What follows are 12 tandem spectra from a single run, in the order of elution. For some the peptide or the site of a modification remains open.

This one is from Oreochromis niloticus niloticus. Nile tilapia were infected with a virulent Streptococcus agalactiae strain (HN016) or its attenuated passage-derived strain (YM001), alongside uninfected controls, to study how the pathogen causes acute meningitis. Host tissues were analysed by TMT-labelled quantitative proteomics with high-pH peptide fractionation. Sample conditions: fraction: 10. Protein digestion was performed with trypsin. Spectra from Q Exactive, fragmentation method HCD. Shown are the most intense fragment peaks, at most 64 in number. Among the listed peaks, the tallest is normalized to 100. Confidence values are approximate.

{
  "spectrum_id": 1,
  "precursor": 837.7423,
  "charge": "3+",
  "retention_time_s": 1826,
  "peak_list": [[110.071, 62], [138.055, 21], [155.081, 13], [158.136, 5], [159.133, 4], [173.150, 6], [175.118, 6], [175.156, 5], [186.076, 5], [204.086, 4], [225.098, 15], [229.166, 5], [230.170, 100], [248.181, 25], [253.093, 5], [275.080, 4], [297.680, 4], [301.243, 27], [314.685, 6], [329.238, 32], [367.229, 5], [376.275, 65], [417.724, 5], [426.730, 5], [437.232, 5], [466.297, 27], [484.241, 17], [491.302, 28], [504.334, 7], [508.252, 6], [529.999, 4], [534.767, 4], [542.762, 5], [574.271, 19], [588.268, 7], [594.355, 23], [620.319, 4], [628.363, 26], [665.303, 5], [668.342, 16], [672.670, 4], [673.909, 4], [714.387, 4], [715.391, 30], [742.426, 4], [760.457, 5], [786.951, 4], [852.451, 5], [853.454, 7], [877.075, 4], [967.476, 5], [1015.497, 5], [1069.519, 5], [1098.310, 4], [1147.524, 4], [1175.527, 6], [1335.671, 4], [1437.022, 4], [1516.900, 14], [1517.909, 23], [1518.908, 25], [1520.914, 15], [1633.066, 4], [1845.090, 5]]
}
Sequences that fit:
  (tmt)-VHQFC(cam)GGC(cam)PGLTDHSHDK(tmt) as its M+1 isotope | confident
Interpreted peaks: {"intact tag": 230.170, "y1": 376.275, "imm(H)": 110.071, "b1": 329.238, "y4": 715.391, "y2": 491.302, "b2": 466.297, "a1": 301.243, "y3": 628.363, "b3": 594.355, "y6^2": 484.241, "y10^2": 668.342, "HS internal": 225.098, "PG internal": 155.081, "y5+i": 853.454, "b8^2": 588.268, "b7^2": 508.252, "b8": 1175.527, "y3^2": 314.685, "y5-H2O^2": 417.724, "y5": 852.451, "b7": 1015.497, "DH internal": 253.093, "b10^2": 665.303, "y5^2": 426.730, "y6": 967.476, "C(cam)GG internal": 275.080, "y7^2": 534.767, "b3^2": 297.680}

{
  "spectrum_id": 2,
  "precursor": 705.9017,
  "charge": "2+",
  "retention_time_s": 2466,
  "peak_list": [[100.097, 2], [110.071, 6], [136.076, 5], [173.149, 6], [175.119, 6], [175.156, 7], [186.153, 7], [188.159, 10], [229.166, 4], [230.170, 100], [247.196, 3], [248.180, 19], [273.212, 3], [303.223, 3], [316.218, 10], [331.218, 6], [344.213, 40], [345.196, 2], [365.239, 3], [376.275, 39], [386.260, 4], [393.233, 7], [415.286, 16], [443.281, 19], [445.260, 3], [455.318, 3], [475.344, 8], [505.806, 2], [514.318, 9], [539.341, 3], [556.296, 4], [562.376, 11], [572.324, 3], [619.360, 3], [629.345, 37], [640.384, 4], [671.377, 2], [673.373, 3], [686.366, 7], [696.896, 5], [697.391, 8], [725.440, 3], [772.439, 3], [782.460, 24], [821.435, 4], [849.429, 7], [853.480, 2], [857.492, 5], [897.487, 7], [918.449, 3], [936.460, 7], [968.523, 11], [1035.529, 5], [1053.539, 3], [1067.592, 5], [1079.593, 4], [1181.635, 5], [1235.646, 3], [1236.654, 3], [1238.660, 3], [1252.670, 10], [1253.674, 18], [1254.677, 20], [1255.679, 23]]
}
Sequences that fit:
  (tmt)-NVADGYSVK(tmt) | confident
Interpreted peaks: {"intact tag": 230.170, "b1": 344.213, "y1": 376.275, "b4": 629.345, "y5": 782.460, "b2": 443.281, "a2": 415.286, "y7": 968.523, "y3": 562.376, "a1": 316.218, "b3": 514.318, "y2": 475.344, "p-NH3^2": 697.391, "y6": 897.487, "b7": 936.460, "b6": 849.429, "b5": 686.366, "imm(Y)": 136.076, "p-H2O^2": 696.896, "y8": 1067.592, "b8": 1035.529, "a6": 821.435, "y4": 725.440, "b7-H2O": 918.449}

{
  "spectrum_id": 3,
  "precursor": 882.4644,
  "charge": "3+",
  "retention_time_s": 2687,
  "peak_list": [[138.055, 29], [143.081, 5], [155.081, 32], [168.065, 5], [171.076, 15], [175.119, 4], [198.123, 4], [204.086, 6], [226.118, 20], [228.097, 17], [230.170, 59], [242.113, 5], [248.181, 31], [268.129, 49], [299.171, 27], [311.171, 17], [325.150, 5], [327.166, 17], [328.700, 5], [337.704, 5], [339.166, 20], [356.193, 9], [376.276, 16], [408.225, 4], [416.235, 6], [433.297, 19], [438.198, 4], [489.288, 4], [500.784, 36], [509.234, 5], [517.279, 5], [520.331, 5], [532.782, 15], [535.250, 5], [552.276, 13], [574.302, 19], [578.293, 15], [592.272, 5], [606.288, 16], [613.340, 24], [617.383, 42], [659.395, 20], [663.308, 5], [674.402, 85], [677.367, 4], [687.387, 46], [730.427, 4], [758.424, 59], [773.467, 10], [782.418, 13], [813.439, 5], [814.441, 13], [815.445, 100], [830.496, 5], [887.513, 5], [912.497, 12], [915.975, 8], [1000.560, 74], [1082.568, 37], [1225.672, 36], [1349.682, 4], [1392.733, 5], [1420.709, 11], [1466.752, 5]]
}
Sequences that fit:
  (tmt)-GETGLAGPP(ox)GPP(ox)GAPGAP(ox)GGVGPSGK(tmt) | leaning
Interpreted peaks: {"b7": 815.445, "y5": 674.402, "y9": 1000.560, "b6": 758.424, "intact tag": 230.170, "GPP(ox) internal": 268.129, "b5": 687.387, "y4": 617.383, "b10": 1082.568, "y12": 1225.672, "y9^2": 500.784, "GP internal": 155.081, "GLAG internal": 299.171, "y12^2": 613.340, "a5": 659.395, "AGPP(ox) internal": 339.166, "AGP internal": 226.118, "b4": 574.302, "y2": 433.297, "P(ox)GG internal": 228.097, "GVGP internal": 311.171, "P(ox)GGV internal": 327.166, "y1": 376.276, "P(ox)G internal": 171.076, "y16^2": 782.418, "b8": 912.497, "y6": 773.467, "y19^2": 915.975, "b2": 416.235, "y8": 887.513, "y3": 520.331, "y5^2": 337.704, "GPP(ox)G internal": 325.150, "y7": 830.496, "P(ox)GPP(ox)GA internal": 509.234, "PP(ox)GPP(ox)G internal": 535.250, "P(ox)G-CO internal": 143.081, "P(ox)GA internal": 242.113, "b3": 517.279, "y5-H2O^2": 328.700, "a3": 489.288, "b13": 1349.682, "a6": 730.427, "y14^2": 677.367, "P(ox)GPP(ox)G internal": 438.198}

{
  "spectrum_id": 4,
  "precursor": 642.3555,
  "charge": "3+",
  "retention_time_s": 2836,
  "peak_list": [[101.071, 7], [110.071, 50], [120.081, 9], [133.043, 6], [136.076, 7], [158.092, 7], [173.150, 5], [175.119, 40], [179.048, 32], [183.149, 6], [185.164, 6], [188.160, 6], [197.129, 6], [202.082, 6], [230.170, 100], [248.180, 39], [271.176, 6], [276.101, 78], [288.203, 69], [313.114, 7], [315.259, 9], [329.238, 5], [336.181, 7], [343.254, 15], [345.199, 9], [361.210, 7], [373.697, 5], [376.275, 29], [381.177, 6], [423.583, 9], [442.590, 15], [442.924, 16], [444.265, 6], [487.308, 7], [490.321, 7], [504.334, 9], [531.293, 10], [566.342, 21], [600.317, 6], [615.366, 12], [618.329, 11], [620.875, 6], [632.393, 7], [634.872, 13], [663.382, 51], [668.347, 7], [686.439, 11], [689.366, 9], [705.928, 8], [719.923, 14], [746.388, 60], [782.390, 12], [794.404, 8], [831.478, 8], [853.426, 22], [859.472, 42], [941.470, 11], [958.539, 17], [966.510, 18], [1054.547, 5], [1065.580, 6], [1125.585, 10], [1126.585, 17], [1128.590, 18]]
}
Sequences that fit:
  (tmt)-DVSSAGLVIANHQDIR as its M+1 isotope | confident
Interpreted peaks: {"intact tag": 230.170, "y2": 288.203, "b6": 746.388, "imm(H)": 110.071, "b7": 859.472, "y1": 175.119, "y7": 853.426, "y8": 966.510, "b8": 958.539, "y6": 782.390, "b4": 618.329, "b3": 531.293, "b5": 689.366, "b1": 345.199, "a7": 831.478, "y1-NH3": 158.092, "imm(Q)": 101.071, "y5": 668.347, "b4-H2O": 600.317, "b2": 444.265, "y9": 1065.580, "y2-NH3": 271.176}

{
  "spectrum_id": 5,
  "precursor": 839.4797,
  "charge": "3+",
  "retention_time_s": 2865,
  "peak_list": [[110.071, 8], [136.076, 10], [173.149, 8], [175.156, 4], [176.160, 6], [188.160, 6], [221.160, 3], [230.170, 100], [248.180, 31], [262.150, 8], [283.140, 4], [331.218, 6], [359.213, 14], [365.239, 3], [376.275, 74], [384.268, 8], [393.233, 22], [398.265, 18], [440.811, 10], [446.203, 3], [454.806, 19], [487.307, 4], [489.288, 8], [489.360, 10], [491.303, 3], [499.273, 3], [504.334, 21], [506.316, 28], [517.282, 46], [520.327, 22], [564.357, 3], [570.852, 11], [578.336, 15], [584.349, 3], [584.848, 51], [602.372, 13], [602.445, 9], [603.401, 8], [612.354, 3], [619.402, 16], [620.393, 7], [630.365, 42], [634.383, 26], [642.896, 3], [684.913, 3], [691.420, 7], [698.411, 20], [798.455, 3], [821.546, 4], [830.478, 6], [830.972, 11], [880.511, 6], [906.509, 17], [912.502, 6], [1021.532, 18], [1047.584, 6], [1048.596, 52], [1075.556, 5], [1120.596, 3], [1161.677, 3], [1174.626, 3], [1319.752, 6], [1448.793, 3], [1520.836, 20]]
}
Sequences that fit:
  (tmt)-K(tmt)AHLMEVQVN(deam)GGTISDK(tmt) as its M+1 isotope | fairly confident
Interpreted peaks: {"intact tag": 230.170, "y1": 376.275, "b6^2": 584.848, "b7^2": 634.383, "b5^2": 520.327, "b8^2": 698.411, "b4^2": 454.806, "b3^2": 398.265, "y8": 1021.532, "y7": 906.509, "y3": 578.336, "imm(H)": 110.071, "y4": 691.420, "y9": 1120.596, "y2": 491.303}

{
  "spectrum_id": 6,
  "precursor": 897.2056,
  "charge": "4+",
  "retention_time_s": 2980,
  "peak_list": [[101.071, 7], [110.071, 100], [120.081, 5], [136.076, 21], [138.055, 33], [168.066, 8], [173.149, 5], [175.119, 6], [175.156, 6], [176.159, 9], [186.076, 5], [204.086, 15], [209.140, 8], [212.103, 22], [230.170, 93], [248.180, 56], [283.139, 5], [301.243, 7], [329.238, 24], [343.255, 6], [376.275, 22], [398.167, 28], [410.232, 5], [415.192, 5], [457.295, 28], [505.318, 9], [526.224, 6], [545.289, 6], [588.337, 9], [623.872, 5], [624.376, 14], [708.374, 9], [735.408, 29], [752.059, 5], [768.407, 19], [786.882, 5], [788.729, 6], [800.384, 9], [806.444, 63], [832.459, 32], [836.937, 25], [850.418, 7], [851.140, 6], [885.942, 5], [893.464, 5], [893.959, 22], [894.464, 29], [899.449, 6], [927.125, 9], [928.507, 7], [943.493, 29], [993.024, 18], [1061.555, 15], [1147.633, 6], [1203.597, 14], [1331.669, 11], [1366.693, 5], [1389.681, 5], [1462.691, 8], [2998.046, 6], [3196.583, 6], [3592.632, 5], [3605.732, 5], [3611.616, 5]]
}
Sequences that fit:
  (tmt)-VQMFAPNADQMHVVNHC(cam)EGK(tmt)PTEEK(tmt) as its M+2 isotope | confident
Interpreted peaks: {"imm(H)": 110.071, "intact tag": 230.170, "b5": 806.444, "y5": 832.459, "y11^2+i": 894.464, "b4": 735.408, "y12^2": 943.493, "b2": 457.295, "PNAD internal": 398.167, "y10^2": 836.937, "b1": 329.238, "PN internal": 212.103, "y11^2": 893.959, "y1": 376.275, "y9^2": 768.407, "y13^2": 993.024, "y14^2": 1061.555, "y7^2+i": 624.376, "b9": 1203.597, "b10": 1331.669, "y2": 505.318, "b3": 588.337, "b12^2": 800.384, "b11": 1462.691, "imm(Q)": 101.071, "a1": 301.243, "b14^2": 899.449, "PNADQ internal": 526.224, "imm(F)": 120.081, "APN internal": 283.139, "y20^2": 1389.681, "y7^2": 623.872}

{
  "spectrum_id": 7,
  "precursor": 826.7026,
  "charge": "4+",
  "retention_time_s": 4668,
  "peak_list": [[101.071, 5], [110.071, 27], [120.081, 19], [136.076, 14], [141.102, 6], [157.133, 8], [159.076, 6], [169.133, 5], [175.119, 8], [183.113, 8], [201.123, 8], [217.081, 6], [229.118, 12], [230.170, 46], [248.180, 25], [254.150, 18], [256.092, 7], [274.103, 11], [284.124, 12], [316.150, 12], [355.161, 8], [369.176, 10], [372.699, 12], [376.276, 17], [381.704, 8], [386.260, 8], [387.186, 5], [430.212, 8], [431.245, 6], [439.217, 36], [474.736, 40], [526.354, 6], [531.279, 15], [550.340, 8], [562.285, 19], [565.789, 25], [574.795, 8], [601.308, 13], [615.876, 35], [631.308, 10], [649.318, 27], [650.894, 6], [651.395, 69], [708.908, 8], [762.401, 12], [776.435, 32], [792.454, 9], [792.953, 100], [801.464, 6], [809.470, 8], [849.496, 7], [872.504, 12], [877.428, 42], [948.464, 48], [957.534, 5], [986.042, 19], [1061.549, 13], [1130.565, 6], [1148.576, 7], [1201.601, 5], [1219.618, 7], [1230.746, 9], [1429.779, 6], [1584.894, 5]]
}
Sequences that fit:
  (tmt)-GGSMSLDALSALGDTLPADAPK(tmt)PESSK(tmt) as its M+1 isotope | confident
Interpreted peaks: {"y11^2": 792.953, "y8^2": 651.395, "b8": 948.464, "intact tag": 230.170, "b7": 877.428, "y7^2": 615.876, "y5": 776.435, "b5": 649.318, "y15^2": 986.042, "b4": 562.285, "y1": 376.276, "b9": 1061.549, "LD internal": 229.118, "b6": 762.401, "SLD internal": 316.150, "PAD internal": 284.124, "GDT internal": 274.103, "b5-H2O": 631.308, "y7": 1230.746, "y9^2": 708.908, "PADAPK(tmt) internal": 809.470, "SL internal": 201.123, "PADA internal": 355.161, "SL-H2O internal": 183.113, "y3": 550.340, "b10": 1148.576, "GDT-H2O internal": 256.092, "y12^2": 849.496, "b11": 1219.618, "b3": 431.245, "SA internal": 159.076, "DT internal": 217.081, "APK(tmt) internal": 526.354, "b10-H2O": 1130.565, "SLDA internal": 387.186, "y14^2": 957.534, "b11-H2O": 1201.601, "y11": 1584.894}

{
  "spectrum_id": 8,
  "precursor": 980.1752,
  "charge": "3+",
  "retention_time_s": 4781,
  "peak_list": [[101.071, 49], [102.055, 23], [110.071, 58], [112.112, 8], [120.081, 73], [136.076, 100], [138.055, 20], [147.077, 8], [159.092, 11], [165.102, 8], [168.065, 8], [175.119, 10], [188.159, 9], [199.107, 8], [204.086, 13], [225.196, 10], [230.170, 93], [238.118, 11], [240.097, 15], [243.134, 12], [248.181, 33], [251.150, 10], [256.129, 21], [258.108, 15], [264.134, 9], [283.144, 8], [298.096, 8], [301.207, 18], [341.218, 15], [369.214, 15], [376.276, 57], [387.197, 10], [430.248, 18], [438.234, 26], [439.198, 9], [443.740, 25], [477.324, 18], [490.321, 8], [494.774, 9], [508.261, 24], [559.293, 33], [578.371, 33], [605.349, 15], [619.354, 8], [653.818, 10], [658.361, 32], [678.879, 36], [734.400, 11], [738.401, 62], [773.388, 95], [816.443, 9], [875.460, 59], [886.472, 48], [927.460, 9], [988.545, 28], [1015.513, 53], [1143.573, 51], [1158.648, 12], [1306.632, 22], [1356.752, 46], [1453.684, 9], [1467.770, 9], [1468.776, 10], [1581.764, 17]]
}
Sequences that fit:
  (tmt)-AEEVDLEQYFQPTGILHC(cam)TTK(tmt) as its M+1 isotope | confident
Interpreted peaks: {"imm(Y)": 136.076, "b5": 773.388, "intact tag": 230.170, "imm(F)": 120.081, "y4": 738.401, "y5": 875.460, "imm(H)": 110.071, "y1": 376.276, "b7": 1015.513, "b8": 1143.573, "imm(Q)": 101.071, "b6": 886.472, "y10": 1356.752, "y10^2": 678.879, "y3": 578.371, "b3": 559.293, "b4": 658.361, "y6": 988.545, "y5^2": 438.234, "imm(E)": 102.055, "b9": 1306.632, "PTG internal": 256.129, "b1": 301.207, "y2": 477.324, "b2": 430.248, "b11": 1581.764, "EQ-H2O internal": 240.097, "PTGI internal": 369.214, "EQ internal": 258.108, "y8": 1158.648, "LE internal": 243.134, "PTG-H2O internal": 238.118, "y11-NH3^2": 734.400, "LH internal": 251.150, "y11-NH3+i": 1468.776, "y11-NH3": 1467.770, "y12^2": 816.443, "QYF internal": 439.198, "y6^2": 494.774, "PT internal": 199.107, "HC(cam) internal": 298.096, "PTGILH internal": 619.354}

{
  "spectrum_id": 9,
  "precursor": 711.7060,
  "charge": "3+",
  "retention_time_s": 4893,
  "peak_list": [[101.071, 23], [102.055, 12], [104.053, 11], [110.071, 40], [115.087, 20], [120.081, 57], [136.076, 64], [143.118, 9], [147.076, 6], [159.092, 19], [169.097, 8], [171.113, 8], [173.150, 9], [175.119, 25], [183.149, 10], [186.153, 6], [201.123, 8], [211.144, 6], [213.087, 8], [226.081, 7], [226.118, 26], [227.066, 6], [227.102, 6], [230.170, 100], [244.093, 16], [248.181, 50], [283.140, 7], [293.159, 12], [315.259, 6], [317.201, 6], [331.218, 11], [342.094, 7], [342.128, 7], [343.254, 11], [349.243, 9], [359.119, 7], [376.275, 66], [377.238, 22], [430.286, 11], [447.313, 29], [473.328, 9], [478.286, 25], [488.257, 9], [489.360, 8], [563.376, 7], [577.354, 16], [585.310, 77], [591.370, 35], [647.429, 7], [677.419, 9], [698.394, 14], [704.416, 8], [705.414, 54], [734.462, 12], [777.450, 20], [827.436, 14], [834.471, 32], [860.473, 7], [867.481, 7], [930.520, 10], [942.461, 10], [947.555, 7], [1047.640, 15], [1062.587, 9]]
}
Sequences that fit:
  (tmt)-TFLWGLDQDELPANQR as its M+1 isotope | confident
Interpreted peaks: {"intact tag": 230.170, "y5": 585.310, "imm(F)": 120.081, "b3": 591.370, "b5": 834.471, "b2": 478.286, "y1": 175.119, "imm(Q)": 101.071, "b4": 777.450, "imm(W)": 159.092, "y6": 698.394, "y7": 827.436, "imm(E)": 102.055, "y5^2": 293.159, "b1": 331.218, "y8": 942.461, "y4": 488.257, "b7": 1062.587, "b6": 947.555, "PAN internal": 283.140, "a3": 563.376, "DQD internal": 359.119}

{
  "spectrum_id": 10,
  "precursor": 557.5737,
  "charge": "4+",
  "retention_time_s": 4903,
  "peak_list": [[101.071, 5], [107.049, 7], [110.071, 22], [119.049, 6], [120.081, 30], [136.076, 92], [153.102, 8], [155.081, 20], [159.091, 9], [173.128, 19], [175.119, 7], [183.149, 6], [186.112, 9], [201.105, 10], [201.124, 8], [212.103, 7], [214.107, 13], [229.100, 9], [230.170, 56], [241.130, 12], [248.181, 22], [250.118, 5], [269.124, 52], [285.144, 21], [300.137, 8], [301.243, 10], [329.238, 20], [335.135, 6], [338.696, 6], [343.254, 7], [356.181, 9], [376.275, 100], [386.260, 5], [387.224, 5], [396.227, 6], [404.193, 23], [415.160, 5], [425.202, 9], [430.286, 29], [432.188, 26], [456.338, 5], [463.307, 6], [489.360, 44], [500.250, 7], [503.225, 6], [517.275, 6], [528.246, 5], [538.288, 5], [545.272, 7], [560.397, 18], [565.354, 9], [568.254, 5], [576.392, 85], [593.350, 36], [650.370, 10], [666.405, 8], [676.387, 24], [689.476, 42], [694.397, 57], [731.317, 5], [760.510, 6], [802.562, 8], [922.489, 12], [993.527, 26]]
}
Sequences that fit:
  (tmt)-VTYTPMAPGNYLISIK(tmt) as its M+1 isotope | confident
Interpreted peaks: {"y1": 376.275, "imm(Y)": 136.076, "y3": 576.392, "b4": 694.397, "intact tag": 230.170, "PGN internal": 269.124, "y2": 489.360, "y4": 689.476, "b3": 593.350, "b2": 430.286, "PGNY internal": 432.188, "b7": 993.527, "b4-H2O": 676.387, "b1": 329.238, "PG internal": 155.081, "IS-CO internal": 173.128, "b6": 922.489, "PM-CO internal": 201.105, "a1": 301.243, "PM internal": 229.100, "a3": 565.354, "IS internal": 201.124, "y5": 802.562, "a4": 666.405, "PMA internal": 300.137, "PGNYL internal": 545.272, "GNY internal": 335.135, "PMAPGN internal": 568.254}

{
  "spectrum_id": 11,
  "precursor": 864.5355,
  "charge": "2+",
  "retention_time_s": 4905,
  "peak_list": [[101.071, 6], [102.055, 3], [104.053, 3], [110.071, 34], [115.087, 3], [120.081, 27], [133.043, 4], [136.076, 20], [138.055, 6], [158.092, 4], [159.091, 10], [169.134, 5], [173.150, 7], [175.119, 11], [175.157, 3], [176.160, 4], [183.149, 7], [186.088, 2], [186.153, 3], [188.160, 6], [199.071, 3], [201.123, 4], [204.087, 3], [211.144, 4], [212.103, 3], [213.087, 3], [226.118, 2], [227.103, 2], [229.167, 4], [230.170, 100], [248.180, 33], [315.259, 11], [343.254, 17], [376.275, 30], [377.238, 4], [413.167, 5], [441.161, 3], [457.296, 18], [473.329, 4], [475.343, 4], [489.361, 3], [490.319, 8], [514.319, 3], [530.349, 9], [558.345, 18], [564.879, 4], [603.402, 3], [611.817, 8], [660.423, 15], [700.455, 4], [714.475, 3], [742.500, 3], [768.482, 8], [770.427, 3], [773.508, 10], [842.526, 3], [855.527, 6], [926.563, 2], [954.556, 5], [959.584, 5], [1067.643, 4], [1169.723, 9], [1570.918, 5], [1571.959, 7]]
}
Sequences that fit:
  (tmt)-LNTPLWIGLNK(tmt) as its M+1 isotope | confident
Interpreted peaks: {"intact tag": 230.170, "y1": 376.275, "b3": 558.345, "b2": 457.296, "b1": 343.254, "y4": 660.423, "a1": 315.259, "y5": 773.508, "imm(W)": 159.091, "a3": 530.349, "y8": 1169.723, "y2": 490.319, "b5": 768.482, "p-NH3^2": 855.527, "b6": 954.556, "y6": 959.584, "b7": 1067.643, "y3": 603.402, "a6": 926.563}

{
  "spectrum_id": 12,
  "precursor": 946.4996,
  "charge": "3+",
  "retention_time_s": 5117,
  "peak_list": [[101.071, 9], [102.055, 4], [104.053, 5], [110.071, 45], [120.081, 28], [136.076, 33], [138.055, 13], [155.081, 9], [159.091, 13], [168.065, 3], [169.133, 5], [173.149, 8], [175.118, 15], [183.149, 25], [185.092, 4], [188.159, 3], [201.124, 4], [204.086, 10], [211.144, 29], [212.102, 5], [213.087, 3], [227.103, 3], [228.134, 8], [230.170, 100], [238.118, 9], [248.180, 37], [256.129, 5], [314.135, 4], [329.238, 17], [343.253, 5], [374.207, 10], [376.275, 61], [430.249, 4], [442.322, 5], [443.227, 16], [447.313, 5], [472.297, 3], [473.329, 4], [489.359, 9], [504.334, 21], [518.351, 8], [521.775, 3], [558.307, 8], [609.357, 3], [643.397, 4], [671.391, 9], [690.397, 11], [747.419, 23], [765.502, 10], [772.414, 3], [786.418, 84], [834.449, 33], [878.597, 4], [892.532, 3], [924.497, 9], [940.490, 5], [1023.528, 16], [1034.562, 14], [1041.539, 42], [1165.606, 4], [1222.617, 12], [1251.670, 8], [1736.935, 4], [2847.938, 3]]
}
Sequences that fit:
  (tmt)-AEAGLDPGTPLYSLGMSLSGGEQK(tmt) as its M+1 isotope | confident
Interpreted peaks: {"intact tag": 230.170, "b6": 786.418, "y1": 376.275, "b9": 1041.539, "imm(Y)": 136.076, "y6": 834.449, "PL internal": 211.144, "PL-CO internal": 183.149, "y5": 747.419, "y2": 504.334, "b9-H2O": 1023.528, "y8": 1034.562, "y10": 1222.617, "y4": 690.397, "PLY internal": 374.207, "PGT-H2O internal": 238.118, "PG internal": 155.081, "imm(Q)": 101.071, "b5": 671.391, "b11": 1251.670, "b4": 558.307, "PGT internal": 256.129, "b8": 940.490, "imm(M)": 104.053, "imm(E)": 102.055, "a5": 643.397, "b2": 430.249, "DP-CO internal": 185.092, "y9": 1165.606, "SL internal": 201.124, "DP internal": 213.087}